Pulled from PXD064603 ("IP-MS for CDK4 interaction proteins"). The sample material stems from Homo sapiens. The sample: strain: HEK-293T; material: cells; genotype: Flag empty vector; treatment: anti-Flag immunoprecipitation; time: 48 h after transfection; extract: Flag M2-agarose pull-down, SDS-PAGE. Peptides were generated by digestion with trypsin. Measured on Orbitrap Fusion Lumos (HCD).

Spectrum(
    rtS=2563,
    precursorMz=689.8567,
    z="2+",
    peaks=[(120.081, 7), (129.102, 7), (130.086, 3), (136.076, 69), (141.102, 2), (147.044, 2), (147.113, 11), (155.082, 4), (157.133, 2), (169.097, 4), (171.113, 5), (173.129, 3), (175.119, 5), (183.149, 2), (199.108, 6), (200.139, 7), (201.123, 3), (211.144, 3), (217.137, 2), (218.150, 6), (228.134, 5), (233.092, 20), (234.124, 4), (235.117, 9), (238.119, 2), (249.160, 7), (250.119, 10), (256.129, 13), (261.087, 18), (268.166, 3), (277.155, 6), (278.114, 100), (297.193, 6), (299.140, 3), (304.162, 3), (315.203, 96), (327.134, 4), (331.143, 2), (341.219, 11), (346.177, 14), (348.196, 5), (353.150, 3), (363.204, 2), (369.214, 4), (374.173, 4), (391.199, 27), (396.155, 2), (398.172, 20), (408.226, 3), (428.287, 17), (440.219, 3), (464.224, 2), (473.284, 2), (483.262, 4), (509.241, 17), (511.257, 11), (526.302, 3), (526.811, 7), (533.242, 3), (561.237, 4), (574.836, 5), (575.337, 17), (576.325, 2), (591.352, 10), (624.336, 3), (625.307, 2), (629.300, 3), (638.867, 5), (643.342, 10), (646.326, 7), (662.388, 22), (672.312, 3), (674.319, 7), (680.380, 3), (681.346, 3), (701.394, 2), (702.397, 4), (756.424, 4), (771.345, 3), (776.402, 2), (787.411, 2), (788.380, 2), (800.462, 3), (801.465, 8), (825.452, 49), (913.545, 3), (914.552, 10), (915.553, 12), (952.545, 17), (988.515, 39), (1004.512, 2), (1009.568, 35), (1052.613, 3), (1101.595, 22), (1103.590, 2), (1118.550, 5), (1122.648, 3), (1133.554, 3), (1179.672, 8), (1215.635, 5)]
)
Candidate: YNLYYAYLPAK (firm)
PTMs: none; Calculated mass: 1377.6969 Da; Mass error: +1.4 ppm; Explained intensity: 62%; Bond coverage: 10 of 10; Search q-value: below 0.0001; Protein: Mechanosensitive cation channel TMEM63B (TMEM63B, Q5T3F8); Organism: Homo sapiens; Order taken from the database: none
Assignments:
y1-H2O: 129.102
y1-NH3: 130.086
immonium Y: 136.076
internal PA-CO: 141.102
y1: 147.113
internal PA: 169.097
internal LP-CO: 183.149
y2-H2O: 200.139
y2-NH3: 201.123
internal LP: 211.144
y2: 218.150
internal NL: 228.134
internal LY-CO: 249.160
a2: 250.119
b2-NH3: 261.087
internal LY: 277.155
b2: 278.114
y3-H2O: 297.193
internal YY-CO: 299.140
y3: 315.203
internal YY: 327.134
a3: 363.204
b3-NH3: 374.173
b3: 391.199
internal YYA: 398.172
y4: 428.287
internal LYY: 440.219
internal LYYA: 511.257
internal YYAY: 561.237
y5: 591.352
y6: 662.388
precursor-NH3++: 681.346
y7: 825.452
y8: 988.515
y9: 1101.595
y10: 1215.635